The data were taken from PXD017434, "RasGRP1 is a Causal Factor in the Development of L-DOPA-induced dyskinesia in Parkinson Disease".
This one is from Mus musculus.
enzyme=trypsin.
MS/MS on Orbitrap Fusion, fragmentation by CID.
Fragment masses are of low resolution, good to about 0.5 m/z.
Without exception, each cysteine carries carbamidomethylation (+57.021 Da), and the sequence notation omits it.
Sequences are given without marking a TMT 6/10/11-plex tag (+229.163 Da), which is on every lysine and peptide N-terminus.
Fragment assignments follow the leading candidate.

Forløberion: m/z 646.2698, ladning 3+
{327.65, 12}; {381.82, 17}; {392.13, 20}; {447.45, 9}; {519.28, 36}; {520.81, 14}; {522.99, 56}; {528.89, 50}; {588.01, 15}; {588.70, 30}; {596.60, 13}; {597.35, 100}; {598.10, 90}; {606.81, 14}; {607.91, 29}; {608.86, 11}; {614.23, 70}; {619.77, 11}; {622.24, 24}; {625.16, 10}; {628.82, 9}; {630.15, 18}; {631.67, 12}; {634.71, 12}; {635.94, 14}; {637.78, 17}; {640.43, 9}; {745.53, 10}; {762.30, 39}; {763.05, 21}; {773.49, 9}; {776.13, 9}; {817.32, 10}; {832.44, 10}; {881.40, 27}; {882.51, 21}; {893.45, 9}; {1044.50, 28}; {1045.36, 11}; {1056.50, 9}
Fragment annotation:
y6++	381.82
y7++	447.45
y4	519.28
b6++	522.99
y8++	528.89
b7++	588.70
b3-NH3	622.24
precursor-H2O+++	640.43
y6	762.30
b5	881.40
y7	893.45
b6	1044.50
b6 13C	1045.36
y8	1056.50
Top candidate: QNS(ph)LEYMDQNDDR
Estimated probability: 90%
Alternative assignments: none found
Modifications: phosphorylation on S3 | Chemical formula: C72[13C]4H119N21[15N]O33PS | Mass error: +0.2 ppm | Share of listed intensity explained: 38% | Protein match: Hepatic and glial cell adhesion molecule (Hepacam, Q640R3) | Position in protein: 278-290 | Taxon: Mus musculus